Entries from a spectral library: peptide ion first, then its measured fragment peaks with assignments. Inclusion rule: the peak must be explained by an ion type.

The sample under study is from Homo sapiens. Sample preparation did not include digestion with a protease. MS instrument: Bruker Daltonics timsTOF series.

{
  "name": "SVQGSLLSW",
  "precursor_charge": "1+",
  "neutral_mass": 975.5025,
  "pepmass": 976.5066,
  "masses": [292.121,315.162,354.174,371.222,372.190,386.199,405.209,441.204,459.215,500.284,544.305,545.301,554.290,572.300,644.334,657.387,662.340,667.372,685.381,754.402,772.411,790.408,958.484],
  "heights": [6,13,8,6,21,12,7,38,27,11,19,10,100,46,6,18,13,51,35,32,37,26,13],
  "annotation": ["y2","b3","b4-H2O","int. GSLL","b4","int. QGSL","y3","b5-H2O","b5","y4-H2O","a6","a6 M+1","b6-H2O","b6","y6-H2O","a7","y6","b7-H2O","b7","b8-H2O","b8","y7","precursor-H2O"]
}
Conf.: very high, 99%

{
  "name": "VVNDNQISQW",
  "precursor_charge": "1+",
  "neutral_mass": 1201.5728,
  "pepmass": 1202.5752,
  "masses": [428.208,471.219,472.171,533.261,542.256,652.301,653.283,661.327,670.311,755.401,757.368,765.377,766.366,783.397,852.416,853.400,870.424,890.399,980.474,981.456,998.481,1004.450,1086.472,1184.555],
  "heights": [5,3,15,4,13,6,29,10,79,6,9,6,48,100,8,20,27,4,38,10,54,10,5,15],
  "annotation": ["b4","int. DNQI","int. NDNQ","y4","b5","b6-H2O","b6-NH3","y5","b6","a7","y6-H2O","b7-H2O","b7-NH3","b7","b8-H2O","b8-NH3","b8","y7","b9-H2O","b9-NH3","b9","y8","y9-NH3","precursor-H2O"]
}
Conf.: very high, 99%

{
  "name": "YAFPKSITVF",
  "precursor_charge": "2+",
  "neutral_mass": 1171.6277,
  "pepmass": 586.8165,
  "masses": [426.268,495.280,527.308,528.320,626.381,773.451,789.427,791.465,807.433,890.476,908.481,938.530,989.546,1007.547],
  "heights": [7,9,45,7,82,51,13,83,25,100,72,41,18,19],
  "annotation": ["int. PKSI","b9-H2O²⁺","int. PKSIT","int. PKSIT M+1","int. PKSITV","y7-H2O","b7-H2O","y7","b7","b8-H2O","b8","y8","b9-H2O","b9"]
}
Conf.: very high, 99%

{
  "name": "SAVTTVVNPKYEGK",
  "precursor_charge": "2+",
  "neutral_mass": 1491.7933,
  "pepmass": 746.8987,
  "masses": [258.137,340.194,359.187,442.223,460.238,496.234,503.253,541.293,559.302,624.331,640.364,658.370,703.376,721.381,737.893,738.397,817.420,835.422,917.470,934.493,1015.535,1033.556,1116.607,1134.607,1217.626,1235.660,1289.665,1290.668,1316.705,1334.715,1492.790],
  "heights": [5,3,4,18,9,10,3,24,8,2,8,2,6,49,3,8,11,62,4,70,2,48,2,43,3,76,3,3,5,31,100],
  "annotation": ["b3","int. NPK","b4","b5-H2O","b5","y4","int. NPKY","b6-H2O","b6","y5","b7-H2O","b7","y13²⁺","y6","precursor-H2O²⁺","precursor-NH3²⁺","y7-H2O","y7","y8-NH3","y8","y9-H2O","y9","y10-H2O","y10","y11-H2O","y11","b12","b12 M+1","y12-H2O","y12","precursor"]
}
Conf.: very high, 99%

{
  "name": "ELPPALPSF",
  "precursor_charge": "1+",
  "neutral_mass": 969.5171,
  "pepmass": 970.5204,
  "masses": [266.148,379.230,463.254,490.263,508.272,563.312,593.365,621.355,718.399,728.390],
  "heights": [5,15,3,3,7,3,6,39,2,100],
  "annotation": ["int. PPA","int. LPPA","y4","b5-H2O","b5","int. PPALPS","a6","b6","b7","y7"]
}
Conf.: very high, 98%